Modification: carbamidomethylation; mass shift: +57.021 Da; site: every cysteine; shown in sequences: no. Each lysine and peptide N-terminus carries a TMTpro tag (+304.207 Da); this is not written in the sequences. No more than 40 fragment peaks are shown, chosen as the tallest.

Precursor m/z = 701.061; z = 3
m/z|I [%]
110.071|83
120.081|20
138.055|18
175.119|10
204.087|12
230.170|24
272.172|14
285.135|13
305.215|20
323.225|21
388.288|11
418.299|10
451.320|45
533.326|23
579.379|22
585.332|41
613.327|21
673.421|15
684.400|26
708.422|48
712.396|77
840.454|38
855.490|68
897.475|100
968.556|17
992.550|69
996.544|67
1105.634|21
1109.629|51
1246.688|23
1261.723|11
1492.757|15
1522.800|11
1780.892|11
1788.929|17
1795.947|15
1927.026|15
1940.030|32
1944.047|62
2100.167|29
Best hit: GD[-18.0106]GPVQGVIHFEQK
Est. probability: 85%
Modified residues: dehydration on D2
Molecular formula: C83[13C]14H151N21[15N]4O26
Monoisotopic mass: 2100.1613 Da
Share of listed intensity explained: 72%
Bond coverage: 10 of 13
Observed mass: 2100.161 Da
Residues whose order the peaks leave open: G1-P4
Peak labels:
| m/z | ion |
|---|---|
| 451.32 | y1 +K |
| 579.38 | y2 +Q |
| 708.42 | y3 +E |
| 855.49 | y4 +F |
| 992.55 | y5 +H |
| 1105.63 | y6 +I |
| 1261.72 | y8 +GV |
| 613.33 | b4 |
| 712.40 | b5 +V |
| 840.45 | b6 +Q |
| 897.48 | b7 +G |
| 996.54 | b8 +V |
| 1109.63 | b9 +I |
| 1246.69 | b10 +H |
| 1522.80 | b12 +FE |
| 585.33 | a4 |
| 684.40 | a5 |
| 968.56 | a8 |
| 285.14 | HF internal |
| 110.07 | imm H |
| 120.08 | imm F |
| 305.22 | tag ion |

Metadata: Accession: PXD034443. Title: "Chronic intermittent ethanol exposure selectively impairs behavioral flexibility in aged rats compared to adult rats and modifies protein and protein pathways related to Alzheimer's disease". Sampled organism(s): Rattus norvegicus. Sample details: material: hippocampus; time: young adult (8 weeks old at start); tmt mix: ethanol gavage and water gavage rats; fraction: 1. The digestion used trypsin. Note that the instrument was Q Exactive HF.